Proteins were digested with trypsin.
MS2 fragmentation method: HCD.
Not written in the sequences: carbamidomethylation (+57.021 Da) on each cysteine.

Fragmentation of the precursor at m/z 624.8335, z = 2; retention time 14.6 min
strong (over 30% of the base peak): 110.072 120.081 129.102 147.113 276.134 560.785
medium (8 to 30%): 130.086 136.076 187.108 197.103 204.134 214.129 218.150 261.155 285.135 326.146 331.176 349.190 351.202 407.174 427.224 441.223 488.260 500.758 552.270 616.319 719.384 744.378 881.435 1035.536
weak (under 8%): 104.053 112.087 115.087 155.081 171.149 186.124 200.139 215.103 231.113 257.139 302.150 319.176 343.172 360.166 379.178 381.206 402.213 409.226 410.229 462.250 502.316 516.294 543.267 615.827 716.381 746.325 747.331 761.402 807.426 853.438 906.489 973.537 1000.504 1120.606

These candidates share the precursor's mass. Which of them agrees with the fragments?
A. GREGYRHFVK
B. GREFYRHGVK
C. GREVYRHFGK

Select C (GREVYRHFGK). Matched b and y fragment ions: 5 for A, 5 for B and 11 for C.

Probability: 99%
Peaks accounted for: 110.072 immonium H, 112.087 immonium R-NH3, 120.081 immonium F, 129.102 y1-H2O, 130.086 y1-NH3, 136.076 immonium Y, 147.113 y1, 186.124 y2-H2O, 187.108 y2-NH3, 197.103 b2-NH3, 204.134 y2, 214.129 b2, 257.139 internal HF-CO, 285.135 internal HF, 326.146 b3-NH3, 343.172 b3, 351.202 y3, 381.206 b6++, 441.223 b7-NH3++, 488.260 y4, 543.267 b9-NH3++, 615.827 precursor-H2O++, 616.319 precursor-NH3++, 744.378 b6-NH3, 761.402 b6, 807.426 y6, 881.435 b7-NH3, 906.489 y7, 1035.536 y8